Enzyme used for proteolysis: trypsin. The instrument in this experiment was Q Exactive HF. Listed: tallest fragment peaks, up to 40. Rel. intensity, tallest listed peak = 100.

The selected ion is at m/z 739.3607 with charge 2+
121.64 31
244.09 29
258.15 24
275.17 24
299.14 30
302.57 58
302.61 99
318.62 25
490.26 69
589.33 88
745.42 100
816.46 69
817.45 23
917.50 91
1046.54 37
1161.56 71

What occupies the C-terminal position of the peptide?
Lysine [K].

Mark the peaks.
- 244.09: internal QD
- 258.15: y2-NH3
- 275.17: y2
- 299.14: b3-H2O
- 490.26: y5
- 589.33: y6
- 745.42: y8
- 816.46: y9
- 917.50: y10
- 1046.54: y11
- 1161.56: y12

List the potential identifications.
STQDETAGVVGSAQK
Reliability: secure

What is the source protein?
Uncharacterized protein (ASPBRDRAFT_141046, A0A1L9V0J0), residues 396 to 410.

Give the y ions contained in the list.
y2, y5, y6, y8, y9, y10, y11 and y12.

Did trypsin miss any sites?
It has none.

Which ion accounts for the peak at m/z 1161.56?
You are looking at y12 at m/z 1161.56, which corresponds to the last 12 residues (DETAGVVGSAQK), charge 1+.